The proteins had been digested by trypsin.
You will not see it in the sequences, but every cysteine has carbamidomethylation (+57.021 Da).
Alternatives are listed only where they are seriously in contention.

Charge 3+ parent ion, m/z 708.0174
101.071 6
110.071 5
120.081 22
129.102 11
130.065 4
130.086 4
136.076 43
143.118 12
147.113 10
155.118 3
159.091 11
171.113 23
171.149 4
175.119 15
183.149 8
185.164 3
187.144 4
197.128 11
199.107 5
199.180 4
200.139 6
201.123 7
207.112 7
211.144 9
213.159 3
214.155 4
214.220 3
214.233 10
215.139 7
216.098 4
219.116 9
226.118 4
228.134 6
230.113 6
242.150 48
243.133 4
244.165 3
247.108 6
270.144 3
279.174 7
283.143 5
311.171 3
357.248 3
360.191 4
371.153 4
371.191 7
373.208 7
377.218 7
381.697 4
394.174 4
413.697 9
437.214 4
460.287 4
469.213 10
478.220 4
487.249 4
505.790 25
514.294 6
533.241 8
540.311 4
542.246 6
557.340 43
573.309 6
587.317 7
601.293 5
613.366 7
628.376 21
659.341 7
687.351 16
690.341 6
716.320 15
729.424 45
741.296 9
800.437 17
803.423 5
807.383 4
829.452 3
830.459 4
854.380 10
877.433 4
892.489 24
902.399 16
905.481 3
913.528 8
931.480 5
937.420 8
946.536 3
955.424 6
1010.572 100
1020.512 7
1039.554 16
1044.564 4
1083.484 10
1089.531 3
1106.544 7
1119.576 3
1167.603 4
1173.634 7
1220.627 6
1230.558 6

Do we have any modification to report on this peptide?
Yes. What should be reported: oxidation on M1.

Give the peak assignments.
y1 = 175.119; y4 = 460.287; y5 = 557.340; y5++ = 279.174; y6 = 628.376; y7 = 729.424; y8 = 892.489; y9 = 1039.554; y10 = 1167.603; b2 = 247.108; b6 = 741.296; b6++ = 371.153; b7 = 854.380; b8 = 955.424; b8++ = 478.220; b9 = 1083.484; b9++ = 542.246; b10 = 1230.558; y5-NH3 = 540.311; b3-CH4SO = 311.171; b8-H2O = 937.420; b8-H2O++ = 469.213; b9-H2O++ = 533.241; a2 = 219.116; TAP internal = 270.144; TAPT internal = 371.191; imm(Q) = 101.071; imm(H) = 110.071; imm(F) = 120.081; imm(Y) = 136.076

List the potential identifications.
- M(+15.99)VQDHNITQFYTAPTAIR, probability 0.99

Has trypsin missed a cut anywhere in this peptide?
No missed sites.

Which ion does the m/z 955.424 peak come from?
Ion b8 is the peak at m/z 955.424: the first 8 residues (MVQDHNIT), charge 1+.

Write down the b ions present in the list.
b2, b6, b7, b8, b9 and b10.